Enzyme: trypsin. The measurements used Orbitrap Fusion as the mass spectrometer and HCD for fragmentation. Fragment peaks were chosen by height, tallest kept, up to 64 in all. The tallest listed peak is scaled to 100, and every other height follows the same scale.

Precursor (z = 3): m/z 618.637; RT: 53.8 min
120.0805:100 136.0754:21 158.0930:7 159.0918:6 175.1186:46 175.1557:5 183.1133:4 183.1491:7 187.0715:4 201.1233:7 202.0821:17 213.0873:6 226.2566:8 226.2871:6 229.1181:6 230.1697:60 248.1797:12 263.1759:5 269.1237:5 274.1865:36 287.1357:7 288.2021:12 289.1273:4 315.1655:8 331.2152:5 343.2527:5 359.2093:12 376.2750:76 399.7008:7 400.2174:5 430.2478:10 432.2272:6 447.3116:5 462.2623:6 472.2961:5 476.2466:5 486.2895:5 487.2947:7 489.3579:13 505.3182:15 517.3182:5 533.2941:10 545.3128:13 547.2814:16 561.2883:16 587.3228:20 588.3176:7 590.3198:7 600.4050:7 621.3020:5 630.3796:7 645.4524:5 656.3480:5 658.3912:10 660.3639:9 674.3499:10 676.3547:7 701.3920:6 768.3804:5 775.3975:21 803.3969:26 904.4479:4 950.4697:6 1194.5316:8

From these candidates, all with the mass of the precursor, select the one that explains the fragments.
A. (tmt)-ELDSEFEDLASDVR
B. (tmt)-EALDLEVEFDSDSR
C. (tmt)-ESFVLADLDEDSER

Answer: A
Matched b and y ions per candidate: 14 for A, 3 for B and 2 for C.

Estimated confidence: 99%
Peaks accounted for:
imm. F 120.0805
y(1)-NH3 158.0930
y(1) 175.1186
internal LD-CO 201.1233
internal LD 229.1181
tag ion 230.1697
y(2) 274.1865
a(1) 331.2152
b(1) 359.2093
b(2) 472.2961
y(4) 476.2466
y(5) 547.2814
b(3) 587.3228
b(4)-H2O 656.3480
y(6) 660.3639
b(4) 674.3499
y(7) 775.3975
b(5) 803.3969
y(8) 904.4479
b(6) 950.4697
b(8) 1194.5316